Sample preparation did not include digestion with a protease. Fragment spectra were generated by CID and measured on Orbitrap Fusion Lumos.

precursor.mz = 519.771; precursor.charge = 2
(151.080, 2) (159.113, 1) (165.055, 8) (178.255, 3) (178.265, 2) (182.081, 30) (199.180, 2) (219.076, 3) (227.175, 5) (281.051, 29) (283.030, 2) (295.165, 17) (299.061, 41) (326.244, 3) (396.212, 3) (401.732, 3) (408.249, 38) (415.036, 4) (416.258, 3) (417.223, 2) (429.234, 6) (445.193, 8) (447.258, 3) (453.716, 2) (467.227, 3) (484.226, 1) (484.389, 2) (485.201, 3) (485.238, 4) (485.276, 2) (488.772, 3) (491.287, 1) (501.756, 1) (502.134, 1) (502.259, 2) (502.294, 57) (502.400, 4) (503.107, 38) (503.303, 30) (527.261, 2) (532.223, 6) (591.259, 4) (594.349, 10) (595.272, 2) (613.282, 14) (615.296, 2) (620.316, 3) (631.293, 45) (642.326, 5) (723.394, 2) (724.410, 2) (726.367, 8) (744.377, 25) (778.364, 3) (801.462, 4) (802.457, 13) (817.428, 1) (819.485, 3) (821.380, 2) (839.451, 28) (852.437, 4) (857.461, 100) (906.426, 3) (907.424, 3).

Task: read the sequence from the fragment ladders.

The 2+ precursor at m/z 519.771 corresponds to a neutral mass of 1037.527 Da.

Series: y; read from: C-terminus; start: water plus a proton (19.018):
y1 182.081: +163.063 = Y
y2 295.165: +113.084 = L/I
y3 408.249: +113.084 = L/I
y5 594.349: +186.100 = a gap that could be S + V
y6 723.394: +129.045 = E
y7 852.437: +129.043 = E
MH+ exceeds the last y ion by 186.10, corresponding to a gap that could be W, or S + V

Start at 1.007 (a proton) and follow the b series from the N-terminus:
b(n) 445.193: +444.186 = a gap (residues unknown)
b(n) 532.223: +87.030 = S
b(n) 631.293: +99.070 = V
b(n) 744.377: +113.084 = L/I
b(n) 857.461: +113.084 = L/I
Taking water and the last b ion from MH+ leaves 163.06 = Y

That gives (186.10 Da)EESVLLY; these steps do not settle the rest. Leu and Ile weigh the same, so both are written L.

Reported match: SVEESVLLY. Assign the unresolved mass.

186.10 Da is SV, whose residues add up to 186.100.
Whole peptide: calculated 1037.528 Da, measured 1037.527.

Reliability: 95%
Identified fragments: a2 at 159.113, y1 at 182.081, int LL-CO at 199.180, int LL at 227.175, y2 at 295.165, int VLL at 326.244, y3 at 408.249, int ESVL at 429.234, b4 at 445.193, b5 at 532.223, y5 at 594.349, b6-H2O at 613.282, b6 at 631.293, y6 at 723.394, b7-H2O at 726.367, b7 at 744.377, b8-H2O at 839.451, y7 at 852.437, b8 at 857.461